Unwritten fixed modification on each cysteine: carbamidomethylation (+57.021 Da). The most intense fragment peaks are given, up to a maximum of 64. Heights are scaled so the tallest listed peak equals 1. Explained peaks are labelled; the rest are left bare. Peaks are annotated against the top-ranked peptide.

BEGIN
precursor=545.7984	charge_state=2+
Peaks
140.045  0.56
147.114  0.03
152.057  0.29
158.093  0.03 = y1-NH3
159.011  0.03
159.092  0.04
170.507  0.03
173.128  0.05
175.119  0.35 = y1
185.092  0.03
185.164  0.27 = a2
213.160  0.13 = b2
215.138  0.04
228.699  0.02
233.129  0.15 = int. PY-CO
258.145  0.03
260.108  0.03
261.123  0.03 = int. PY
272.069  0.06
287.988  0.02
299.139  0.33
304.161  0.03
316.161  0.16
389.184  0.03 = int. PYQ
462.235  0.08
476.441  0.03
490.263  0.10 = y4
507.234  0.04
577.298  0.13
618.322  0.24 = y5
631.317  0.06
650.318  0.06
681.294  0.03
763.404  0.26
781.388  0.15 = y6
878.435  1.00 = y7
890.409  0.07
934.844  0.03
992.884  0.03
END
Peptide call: VLPYQSIDR - almost certain, 99%
Modified residues: none
Molecular formula: C49H79N13O15
Theoretical neutral mass: 1089.5819 Da
Precursor mass error: +0.4 ppm
Share of listed intensity explained: 49%
Backbone bonds with an ion: 5 of 8
Protein: Piwi domain-containing protein (csr-1, H2KZD5)
Position in protein: 496-504
Species: Caenorhabditis elegans
Measured neutral mass: 1089.582 Da

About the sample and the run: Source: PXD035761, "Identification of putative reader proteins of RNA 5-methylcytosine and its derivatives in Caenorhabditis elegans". The sample was sourced from Caenorhabditis elegans. Digestion was done with trypsin. Instrument = Q Exactive. Fragment m/z values are singly charged equivalents where a charge could be assigned, and as recorded otherwise.